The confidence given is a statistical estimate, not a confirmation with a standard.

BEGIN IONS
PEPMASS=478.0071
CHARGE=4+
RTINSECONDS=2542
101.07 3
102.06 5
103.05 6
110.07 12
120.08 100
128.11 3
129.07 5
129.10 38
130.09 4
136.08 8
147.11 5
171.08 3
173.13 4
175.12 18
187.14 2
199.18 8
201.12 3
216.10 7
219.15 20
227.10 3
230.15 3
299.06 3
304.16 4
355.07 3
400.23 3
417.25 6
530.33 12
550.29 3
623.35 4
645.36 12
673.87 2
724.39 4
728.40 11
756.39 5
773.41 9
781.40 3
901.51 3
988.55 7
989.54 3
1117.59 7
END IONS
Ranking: {"FVTNTTKESKQDLLER": 0.99}
Modified residues: none
Theoretical neutral mass: 1907.9953 Da
Error: +2.1 ppm
Bond coverage: 13 of 15
From protein: Haloacid dehalogenase-like hydrolase domain-containing protein 2 (HDHD2, Q9H0R4)
Measured neutral mass: 1907.999 Da
What each peak is: 101.07 Imm-Q, 102.06 Imm-E, 120.08 Imm-F, 173.13 internal VT-CO, 175.12 y1, 201.12 internal VT, 216.10 internal TN, 219.15 a2, 230.15 internal TK, 304.16 y2, 417.25 y3, 530.33 y4, 550.29 y9-H2O²⁺, 623.35 y10²⁺, 645.36 y5, 673.87 y11²⁺, 724.39 y12²⁺, 756.39 y6-NH3, 773.41 y6, 781.40 y13²⁺, 901.51 y7, 988.55 y8, 1117.59 y9

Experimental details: organism=Homo sapiens. Conditions of this sample: material: peripheral blood mononuclear cells; treatment: inflammatory stimulation; extract: cytoplasmic protein fraction; method: Q Exactive, shotgun LC-MS/MS. Cleavage enzyme: trypsin. The data were collected using HCD fragmentation.